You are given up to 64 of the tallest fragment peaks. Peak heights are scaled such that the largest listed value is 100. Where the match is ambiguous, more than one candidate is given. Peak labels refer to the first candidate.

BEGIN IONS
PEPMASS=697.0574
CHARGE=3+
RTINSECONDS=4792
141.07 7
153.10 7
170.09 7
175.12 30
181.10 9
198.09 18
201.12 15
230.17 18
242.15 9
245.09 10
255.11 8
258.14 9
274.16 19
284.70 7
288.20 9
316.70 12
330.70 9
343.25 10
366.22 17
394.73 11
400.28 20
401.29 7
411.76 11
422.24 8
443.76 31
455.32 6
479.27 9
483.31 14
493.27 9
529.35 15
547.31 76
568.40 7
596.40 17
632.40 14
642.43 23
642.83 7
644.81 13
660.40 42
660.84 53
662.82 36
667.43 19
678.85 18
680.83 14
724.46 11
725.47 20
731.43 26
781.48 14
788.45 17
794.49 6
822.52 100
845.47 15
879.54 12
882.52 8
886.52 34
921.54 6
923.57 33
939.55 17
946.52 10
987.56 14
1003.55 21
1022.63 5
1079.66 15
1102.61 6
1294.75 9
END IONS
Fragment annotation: 175.12 = y1 +R, 288.20 = y2 +L, 401.29 = y3 +L, 529.35 = y4 +Q, 642.43 = y5 +L, 886.52 = y7 +PM[Oxidation], 443.76 = y7^2, 987.56 = y8 +T, 343.25 = b1 +[TMT6plex]-L, 400.28 = b2 +G, 547.31 = b3 +M[Oxidation], 660.40 = b4 +I, 731.43 = b5 +A, 788.45 = b6 +G, 845.47 = b7 +G, 946.52 = b8 +T, 1003.55 = b9 +G, 1102.61 = b10 +V, 725.47 = y6-CH4SO, 822.52 = y7-CH4SO, 411.76 = y7-CH4SO^2, 923.57 = y8-CH4SO, 1022.63 = y9-CH4SO, 1079.66 = y10-CH4SO, 1294.75 = y13-CH4SO, 483.31 = b3-CH4SO, 596.40 = b4-CH4SO, 667.43 = b5-CH4SO, 724.46 = b6-CH4SO, 781.48 = b7-CH4SO, 882.52 = b8-CH4SO, 939.55 = b9-CH4SO, 632.40 = a4, 242.15 = internal IAG, 258.14 = internal TGV, 230.17 = cleaved tag
Proposed peptide: [TMT6plex]-LGM[Oxidation]IAGGTGVTPM[Oxidation]LQLLR (99%)
Mods: a TMT 6/10/11-plex tag on the N-terminus, oxidation on M3 and oxidation on M13 | Molecular formula: C88[13C]4H162N23[15N]O26S2 | Calculated monoisotopic mass: 2088.1638 Da | Mass error: -6.4 ppm | Bonds covered: 16 of 17 | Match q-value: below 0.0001 | Measured neutral mass: 2088.150 Da | Order taken from the database: P12-M13

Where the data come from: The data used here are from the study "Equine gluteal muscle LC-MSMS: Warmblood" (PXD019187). In terms of species, the sample is from Equus caballus. The sample: strain: Warmblood; material: gluteus medius muscle; mixed groups: myofibrillar myopathy and control horses in one TMT10 set; extract: RIPA buffer protein extract, tryptic peptides. Digestion: trypsin. Data acquired on Q Exactive HF.